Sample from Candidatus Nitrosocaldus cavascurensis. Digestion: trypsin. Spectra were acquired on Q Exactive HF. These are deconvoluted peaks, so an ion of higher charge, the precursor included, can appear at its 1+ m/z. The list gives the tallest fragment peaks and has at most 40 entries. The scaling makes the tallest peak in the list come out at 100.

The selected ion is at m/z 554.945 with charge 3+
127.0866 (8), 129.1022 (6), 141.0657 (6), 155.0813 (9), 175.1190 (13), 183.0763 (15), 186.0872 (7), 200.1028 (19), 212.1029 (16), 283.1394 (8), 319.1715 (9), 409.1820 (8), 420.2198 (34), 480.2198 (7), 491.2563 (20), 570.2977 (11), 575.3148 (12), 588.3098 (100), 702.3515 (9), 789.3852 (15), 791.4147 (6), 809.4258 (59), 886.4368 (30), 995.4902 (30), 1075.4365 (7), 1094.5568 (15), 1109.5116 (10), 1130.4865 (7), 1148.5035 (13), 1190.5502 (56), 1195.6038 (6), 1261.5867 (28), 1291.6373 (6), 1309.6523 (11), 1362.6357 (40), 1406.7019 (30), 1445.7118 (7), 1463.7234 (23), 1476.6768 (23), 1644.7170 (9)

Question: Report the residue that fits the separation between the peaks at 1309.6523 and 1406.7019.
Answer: Between the peaks lies a gap of 97.0496, matching proline (P), for which the residue mass is 97.0528.

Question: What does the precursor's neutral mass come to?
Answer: 1661.813 Da, the result of (m/z minus 1.00728) times 3.

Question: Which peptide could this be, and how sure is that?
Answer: AQGPGGTVGEPHTAVER (0.99)

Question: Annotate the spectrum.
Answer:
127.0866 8 unknown
129.1022 6 unknown
141.0657 6 unknown
155.0813 9 unknown
175.1190 13 y1
183.0763 15 b2-NH3
186.0872 7 unknown
200.1028 19 b2
212.1029 16 int GPG
283.1394 8 int QGP
319.1715 9 unknown
409.1820 8 unknown
420.2198 34 unknown
480.2198 7 unknown
491.2563 20 unknown
570.2977 11 unknown
575.3148 12 y5
588.3098 100 unknown
702.3515 9 unknown
789.3852 15 unknown
791.4147 6 y7-H2O
809.4258 59 y7
886.4368 30 unknown
995.4902 30 y9
1075.4365 7 unknown
1094.5568 15 y10
1109.5116 10 unknown
1130.4865 7 unknown
1148.5035 13 unknown
1190.5502 56 unknown
1195.6038 6 y11
1261.5867 28 unknown
1291.6373 6 y13-H2O
1309.6523 11 y13
1362.6357 40 unknown
1406.7019 30 y14
1445.7118 7 y15-H2O
1463.7234 23 y15
1476.6768 23 unknown
1644.7170 9 unknown

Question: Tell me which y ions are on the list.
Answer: y1, y5, y7, y9, y10, y11, y13, y14 and y15.

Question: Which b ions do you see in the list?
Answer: b2.

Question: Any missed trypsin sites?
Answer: It has none.